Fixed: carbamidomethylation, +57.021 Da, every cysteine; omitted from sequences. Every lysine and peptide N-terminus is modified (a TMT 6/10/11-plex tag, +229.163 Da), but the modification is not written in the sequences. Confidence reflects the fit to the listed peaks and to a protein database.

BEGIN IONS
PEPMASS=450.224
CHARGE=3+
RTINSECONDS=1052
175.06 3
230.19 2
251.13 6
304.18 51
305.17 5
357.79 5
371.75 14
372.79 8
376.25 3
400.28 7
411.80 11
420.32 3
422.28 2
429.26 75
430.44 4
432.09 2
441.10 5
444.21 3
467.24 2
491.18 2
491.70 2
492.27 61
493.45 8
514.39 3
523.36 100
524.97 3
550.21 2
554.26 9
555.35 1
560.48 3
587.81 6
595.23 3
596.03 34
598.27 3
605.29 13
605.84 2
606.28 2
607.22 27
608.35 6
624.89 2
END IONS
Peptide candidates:
  FDLHGMDER [99%]
Modifications: only the fixed ones | Elemental formula: C55[13C]4H90N15[15N]O18S | Calculated mass: 1347.6444 Da | Explained intensity: 74% | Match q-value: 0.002 | Protein: NADH-quinone oxidoreductase subunit C/D (nuoC, Q8XCW9) | Position in protein: 75-83 | Measured neutral mass: 1347.650 Da | Termini: one end was not made by the enzyme
Fragment annotation: 175.06 -> y1 | 304.18 -> y2 | 550.21 -> y4 | 607.22 -> y5 | 429.26 -> y7(2+) | 492.27 -> b2 | 605.29 -> b3 | 371.75 -> b4(2+) | 400.28 -> b5(2+) | 523.36 -> b7(2+) | 587.81 -> b8(2+) | 493.45 -> b2 13C | 608.35 -> y5 13C

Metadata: Taxonomy: Escherichia coli. Sample conditions: strain: DH5-alpha; material: cell lysate digest; medium: LB broth. Proteolysis: trypsin. The instrument was Orbitrap Fusion, and the fragmentation method was CID. Fragments were measured at unit resolution, so match them within 0.5 m/z.